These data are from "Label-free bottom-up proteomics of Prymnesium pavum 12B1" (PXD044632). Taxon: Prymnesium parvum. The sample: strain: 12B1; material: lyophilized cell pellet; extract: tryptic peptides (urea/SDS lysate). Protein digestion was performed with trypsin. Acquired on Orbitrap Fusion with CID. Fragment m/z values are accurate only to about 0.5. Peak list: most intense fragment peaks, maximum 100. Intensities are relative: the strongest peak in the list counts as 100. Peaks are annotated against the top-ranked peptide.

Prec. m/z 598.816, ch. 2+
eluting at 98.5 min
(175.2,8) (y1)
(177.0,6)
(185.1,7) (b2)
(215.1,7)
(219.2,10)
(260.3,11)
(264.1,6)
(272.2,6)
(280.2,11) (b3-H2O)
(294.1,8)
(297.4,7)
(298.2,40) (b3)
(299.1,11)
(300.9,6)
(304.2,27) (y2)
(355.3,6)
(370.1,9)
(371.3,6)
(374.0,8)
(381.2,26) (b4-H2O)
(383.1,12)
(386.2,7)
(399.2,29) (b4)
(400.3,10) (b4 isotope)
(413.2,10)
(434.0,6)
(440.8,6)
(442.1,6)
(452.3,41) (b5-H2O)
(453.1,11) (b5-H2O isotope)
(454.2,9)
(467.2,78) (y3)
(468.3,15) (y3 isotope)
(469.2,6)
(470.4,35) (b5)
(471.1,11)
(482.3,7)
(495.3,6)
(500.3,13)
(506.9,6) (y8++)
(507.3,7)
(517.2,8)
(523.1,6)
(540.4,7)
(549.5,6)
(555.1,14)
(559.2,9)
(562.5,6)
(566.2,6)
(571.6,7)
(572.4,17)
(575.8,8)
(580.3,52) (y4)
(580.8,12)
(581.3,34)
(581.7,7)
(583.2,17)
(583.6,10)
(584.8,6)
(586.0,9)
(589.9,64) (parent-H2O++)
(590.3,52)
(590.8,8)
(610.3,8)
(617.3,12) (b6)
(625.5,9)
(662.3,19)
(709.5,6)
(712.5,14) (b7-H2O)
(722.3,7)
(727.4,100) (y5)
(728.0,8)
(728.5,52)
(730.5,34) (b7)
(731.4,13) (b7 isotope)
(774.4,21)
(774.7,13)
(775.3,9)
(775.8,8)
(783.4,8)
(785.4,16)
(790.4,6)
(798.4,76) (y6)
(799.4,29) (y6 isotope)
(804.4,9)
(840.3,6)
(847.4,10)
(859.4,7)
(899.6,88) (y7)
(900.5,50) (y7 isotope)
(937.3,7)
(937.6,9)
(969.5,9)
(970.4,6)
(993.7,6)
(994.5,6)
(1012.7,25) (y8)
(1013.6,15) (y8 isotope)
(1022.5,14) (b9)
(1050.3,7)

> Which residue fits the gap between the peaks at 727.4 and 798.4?
A difference of 71.0 is observed; it matches alanine (A), residue mass 71.0.

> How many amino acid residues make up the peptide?
10 amino acid residues.

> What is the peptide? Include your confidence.
SPLTAFLYER - 99%

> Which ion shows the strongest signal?
You are looking at y5 at m/z 727.4, which corresponds to the last 5 residues (FLYER), charge 1+.

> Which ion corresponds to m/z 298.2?
Peak m/z 298.2 -> b3: the first 3 residues (SPL), charge 1+.

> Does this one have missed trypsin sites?
The peptide contains none.